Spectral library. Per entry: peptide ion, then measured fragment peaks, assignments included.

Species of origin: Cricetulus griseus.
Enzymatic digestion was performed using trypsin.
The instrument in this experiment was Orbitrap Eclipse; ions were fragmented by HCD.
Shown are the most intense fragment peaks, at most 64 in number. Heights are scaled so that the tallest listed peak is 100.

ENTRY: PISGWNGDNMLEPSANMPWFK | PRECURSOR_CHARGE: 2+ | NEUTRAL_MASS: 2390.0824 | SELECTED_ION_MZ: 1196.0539
Product m/z | RelativeIntensity | Ion
183.149 | 17 | a2
185.165 | 18 | 
213.160 | 13 | 
284.140 | 9 | 
294.181 | 9 | y2
513.280 | 17 | 
577.312 | 55 | y4
708.354 | 12 | y5
758.418 | 17 | 
822.405 | 10 | y6
827.369 | 13 | b8
932.480 | 20 | 
945.006 | 11 | 
945.522 | 10 | 
951.546 | 10 | 
958.504 | 12 | 
958.837 | 21 | 
959.160 | 18 | 
1045.560 | 17 | 
1077.517 | 100 | y9
1110.588 | 17 | 
1138.590 | 10 | 
1142.582 | 12 | 
1142.847 | 15 | 
1143.106 | 17 | 
1143.373 | 10 | 
1171.112 | 11 | 
1187.096 | 12 | 
1191.345 | 10 | 
1191.616 | 23 | 
1191.882 | 20 | 
1192.139 | 13 | 
1192.401 | 12 | 
1201.668 | 20 | 
1202.698 | 14 | 
1206.551 | 27 | y10
1207.570 | 13 | 
1245.683 | 9 | 
1245.999 | 11 | 
1246.328 | 9 | 
1250.680 | 11 | 
1251.001 | 18 | 
1251.350 | 15 | 
1258.158 | 11 | 
1288.690 | 16 | 
1289.033 | 13 | 
1289.368 | 11 | 
1314.586 | 23 | b12
1315.562 | 12 | 
1319.631 | 21 | y11
1337.714 | 12 | 
1338.057 | 13 | 
1338.389 | 11 | 
1380.746 | 15 | 
1428.781 | 10 | 
1437.252 | 31 | 
1438.706 | 10 | 
1480.772 | 14 | 
1481.155 | 9 | 
1556.801 | 9 | 
1564.758 | 9 | y13
1736.781 | 16 | y15
1737.815 | 11 | 
1850.844 | 14 | y16
Estimated confidence: highly likely, 90%